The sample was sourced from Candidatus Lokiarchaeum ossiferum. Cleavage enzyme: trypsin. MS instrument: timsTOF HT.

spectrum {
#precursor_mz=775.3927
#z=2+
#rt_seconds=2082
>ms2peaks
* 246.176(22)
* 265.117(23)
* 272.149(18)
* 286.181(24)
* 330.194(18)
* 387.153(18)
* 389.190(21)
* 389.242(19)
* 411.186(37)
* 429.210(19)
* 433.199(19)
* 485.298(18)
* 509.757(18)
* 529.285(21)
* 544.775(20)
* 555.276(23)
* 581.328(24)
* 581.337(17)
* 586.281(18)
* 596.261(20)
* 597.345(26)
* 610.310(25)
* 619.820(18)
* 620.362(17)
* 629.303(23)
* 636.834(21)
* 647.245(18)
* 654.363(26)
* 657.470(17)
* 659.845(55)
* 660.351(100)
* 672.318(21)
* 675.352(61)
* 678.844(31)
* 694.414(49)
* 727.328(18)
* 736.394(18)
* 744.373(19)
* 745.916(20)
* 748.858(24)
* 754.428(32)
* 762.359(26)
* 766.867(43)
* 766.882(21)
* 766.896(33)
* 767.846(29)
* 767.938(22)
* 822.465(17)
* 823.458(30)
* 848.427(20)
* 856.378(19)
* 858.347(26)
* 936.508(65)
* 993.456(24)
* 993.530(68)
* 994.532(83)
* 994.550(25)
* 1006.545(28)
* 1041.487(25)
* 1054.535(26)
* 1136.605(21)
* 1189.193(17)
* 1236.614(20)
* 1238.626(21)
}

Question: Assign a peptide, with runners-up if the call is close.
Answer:
1. EAIDQGNQIYTAVK | 99%

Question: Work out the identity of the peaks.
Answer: 246.18 is y2+ | 581.33 is y5+ | 694.41 is y6+ | 822.47 is y7+ | 936.51 is y8+ | 993.53 is y9+ | 1236.61 is y11+ | 675.35 is y12++ | 856.38 is b8+ | 411.19 is b4-H2O+ | 596.26 is b6-H2O+ | 766.88 is prec-NH3++ | 994.53 is y9+ isotope